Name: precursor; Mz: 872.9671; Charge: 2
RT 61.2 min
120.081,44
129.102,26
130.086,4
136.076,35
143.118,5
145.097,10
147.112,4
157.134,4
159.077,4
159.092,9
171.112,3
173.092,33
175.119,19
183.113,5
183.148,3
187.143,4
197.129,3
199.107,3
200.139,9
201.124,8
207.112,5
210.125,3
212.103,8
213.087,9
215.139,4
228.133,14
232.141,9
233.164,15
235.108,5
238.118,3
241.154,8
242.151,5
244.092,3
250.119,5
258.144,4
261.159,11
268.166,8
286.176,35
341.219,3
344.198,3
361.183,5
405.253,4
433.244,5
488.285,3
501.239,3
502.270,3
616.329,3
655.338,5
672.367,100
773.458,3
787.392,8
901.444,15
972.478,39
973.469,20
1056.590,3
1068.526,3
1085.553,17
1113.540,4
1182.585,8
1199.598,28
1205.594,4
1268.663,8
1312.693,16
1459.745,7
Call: TALFLNLANDPTIE(cam)R
Posterior probability: 75%
Measured neutral mass: 1743.920 Da
Annotation: 120.081 is imm F, 145.097 is a2, 171.112 is int PT-CO, 173.092 is b2, 175.119 is y1, 187.143 is int TI-CO, 197.129 is int TI-H2O, 199.107 is int PT, 200.139 is int LN-CO, 213.087 is int DP, 215.139 is int TI, 228.133 is int LN, 233.164 is int LF-CO, 261.159 is int LF, 268.166 is b3-H2O, 286.176 is b3, 341.219 is int LNL, 361.183 is y2, 433.244 is b4, 488.285 is int LFLN, 655.338 is y5-NH3, 672.367 is y5, 773.458 is b7, 787.392 is y6, 901.444 is y7, 972.478 is y8, 1068.526 is y9-NH3, 1085.553 is y9, 1182.585 is y10-NH3, 1199.598 is y10, 1312.693 is y11, 1459.745 is y12

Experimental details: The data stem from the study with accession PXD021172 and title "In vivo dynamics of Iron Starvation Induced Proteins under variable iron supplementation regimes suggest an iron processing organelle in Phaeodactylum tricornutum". In terms of species, the sample is from Phaeodactylum tricornutum. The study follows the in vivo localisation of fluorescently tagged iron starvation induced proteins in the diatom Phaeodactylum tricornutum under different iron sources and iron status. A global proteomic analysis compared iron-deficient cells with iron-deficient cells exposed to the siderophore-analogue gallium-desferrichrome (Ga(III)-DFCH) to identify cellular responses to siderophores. Sample details: material: cells. Enzyme: trypsin. For these measurements the instrument was Q Exactive Plus.